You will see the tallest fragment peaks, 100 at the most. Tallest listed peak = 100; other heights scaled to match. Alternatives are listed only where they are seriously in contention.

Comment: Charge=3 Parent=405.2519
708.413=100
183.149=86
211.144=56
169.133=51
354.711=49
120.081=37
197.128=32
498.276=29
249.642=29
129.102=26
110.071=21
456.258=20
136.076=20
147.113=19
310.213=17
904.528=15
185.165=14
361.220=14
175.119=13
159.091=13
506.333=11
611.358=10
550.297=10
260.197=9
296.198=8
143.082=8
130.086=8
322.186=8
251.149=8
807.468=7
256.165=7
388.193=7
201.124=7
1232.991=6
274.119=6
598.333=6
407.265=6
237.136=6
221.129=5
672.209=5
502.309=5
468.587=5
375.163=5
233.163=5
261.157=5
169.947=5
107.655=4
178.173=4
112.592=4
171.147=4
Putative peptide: PIVPVPIHVSR, secure, 99%
Modifications: none; Formula: C57H96N16O13; Precursor error: -0.3 ppm; Bond coverage: 8 of 10; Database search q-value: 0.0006; Observed mass: 1212.734 Da; Peptide ends: one end was not made by the enzyme; Order not fixed by the main ion series: P1-I2, V9-S10
Peak annotations:
175.119 y1
361.220 y3
498.276 y4
249.642 y4^2
611.358 y5
708.413 y6
354.711 y6^2
904.528 y8
502.309 y9^2
211.144 b2
310.213 b3
407.265 b4
506.333 b5
183.149 a2
169.133 internal VP-CO
197.128 internal VP
237.136 internal HV
251.149 internal IH
296.198 internal VPV
110.071 imm H

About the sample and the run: enzyme=trypsin. Fragment ions were generated by HCD.